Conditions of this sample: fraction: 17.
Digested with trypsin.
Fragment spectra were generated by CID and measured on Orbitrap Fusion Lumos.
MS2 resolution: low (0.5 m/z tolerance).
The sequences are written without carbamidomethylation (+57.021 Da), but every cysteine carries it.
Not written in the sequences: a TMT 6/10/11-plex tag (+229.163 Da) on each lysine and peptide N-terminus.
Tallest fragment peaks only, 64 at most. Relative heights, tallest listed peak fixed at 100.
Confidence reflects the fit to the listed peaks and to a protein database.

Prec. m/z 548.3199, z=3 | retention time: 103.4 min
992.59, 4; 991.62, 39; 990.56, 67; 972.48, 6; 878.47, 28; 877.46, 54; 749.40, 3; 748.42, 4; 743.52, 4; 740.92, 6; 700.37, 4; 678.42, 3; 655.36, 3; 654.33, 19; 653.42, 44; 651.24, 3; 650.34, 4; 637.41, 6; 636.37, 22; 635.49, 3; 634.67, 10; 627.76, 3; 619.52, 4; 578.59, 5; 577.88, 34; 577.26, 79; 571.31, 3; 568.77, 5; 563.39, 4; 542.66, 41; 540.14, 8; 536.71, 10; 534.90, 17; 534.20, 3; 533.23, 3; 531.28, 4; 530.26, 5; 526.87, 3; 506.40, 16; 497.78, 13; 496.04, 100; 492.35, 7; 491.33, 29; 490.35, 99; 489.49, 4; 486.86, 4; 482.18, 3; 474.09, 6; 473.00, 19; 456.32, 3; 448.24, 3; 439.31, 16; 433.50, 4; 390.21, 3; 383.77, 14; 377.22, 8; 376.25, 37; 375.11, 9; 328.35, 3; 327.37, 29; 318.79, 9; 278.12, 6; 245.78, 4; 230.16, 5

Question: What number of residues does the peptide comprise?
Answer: The peptide is 9 residues long.

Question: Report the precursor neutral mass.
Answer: Evaluating 3 × (m/z − 1.00728) gives 1641.938 Da.

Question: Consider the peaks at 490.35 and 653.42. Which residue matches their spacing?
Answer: Spacing 163.07 -> tyrosine (Y), residue mass 163.06.

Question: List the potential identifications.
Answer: LLYEELYNK, 99%

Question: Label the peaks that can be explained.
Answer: 376.25 is y1, 490.35 is y2, 653.42 is y3, 327.37 is y3++, 383.77 is y4++, 448.24 is y5++, 456.32 is b2, 619.52 is b3, 748.42 is b4, 877.46 is b5, 990.56 is b6, 496.04 is b6++, 577.26 is b7++, 634.67 is b8++, 636.37 is y3-NH3, 439.31 is b5++ or y5-H2O++, 542.66 is precursor-H2O+++, 377.22 is y1 13C, 491.33 is y2 13C, 637.41 is y3-NH3 13C, 654.33 is y3 13C, 878.47 is b5 13C, 991.62 is b6 13C

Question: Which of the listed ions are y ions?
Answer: y1, y2, y3, y4 and y5.

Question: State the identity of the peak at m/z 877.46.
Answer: The peak at m/z 877.46 is b5: the first 5 residues (LLYEE), charge 1+.